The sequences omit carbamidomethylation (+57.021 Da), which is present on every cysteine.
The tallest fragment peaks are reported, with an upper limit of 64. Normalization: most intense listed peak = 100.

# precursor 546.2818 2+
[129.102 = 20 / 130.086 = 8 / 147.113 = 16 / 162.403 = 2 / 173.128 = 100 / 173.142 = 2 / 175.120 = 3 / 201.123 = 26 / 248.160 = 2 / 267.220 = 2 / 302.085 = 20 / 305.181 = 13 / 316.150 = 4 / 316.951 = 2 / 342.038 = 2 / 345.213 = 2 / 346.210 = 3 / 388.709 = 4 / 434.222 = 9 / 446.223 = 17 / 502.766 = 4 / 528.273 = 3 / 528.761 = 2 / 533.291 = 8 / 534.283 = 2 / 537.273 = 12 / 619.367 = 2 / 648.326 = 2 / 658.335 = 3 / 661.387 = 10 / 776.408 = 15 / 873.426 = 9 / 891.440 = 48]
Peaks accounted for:
- 147.113: y1
- 248.160: y2
- 305.181: y3
- 434.222: y4
- 533.291: y5
- 661.387: y6
- 776.408: y7
- 388.709: y7(2+)
- 891.440: y8
- 446.223: y8(2+)
- 502.766: y9(2+)
- 201.123: b2
- 316.150: b3
- 658.335: b6
- 129.102: y1-H2O
- 130.086: y1-NH3
- 873.426: y8-H2O
- 173.128: a2
- 537.273: parent-H2O(2+)
Call: SLN[+0.9840]DKVEGTK
Posterior probability: 0.99
Modified residues: deamidation on N3 | Molecular formula: C45H78N12O19 | Error: -1.4 ppm | Share of listed intensity explained: 87% | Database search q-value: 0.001 | Source protein: CsbD-like domain-containing protein (BSQ49_00795, A0A3S6QRC4) | Organism: Liquorilactobacillus hordei | Order taken from the database: none

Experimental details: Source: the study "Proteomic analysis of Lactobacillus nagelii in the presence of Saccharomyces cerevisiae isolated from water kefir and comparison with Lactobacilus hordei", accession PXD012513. Sample details: organism: Liquorilactobacillus hordei; strain: TMW 1.1822; material: whole culture cells; treatment: none (single culture); time: 10 hour; medium: water kefir medium. Digestion was done with trypsin. Instrument: Q Exactive HF; fragmentation: HCD.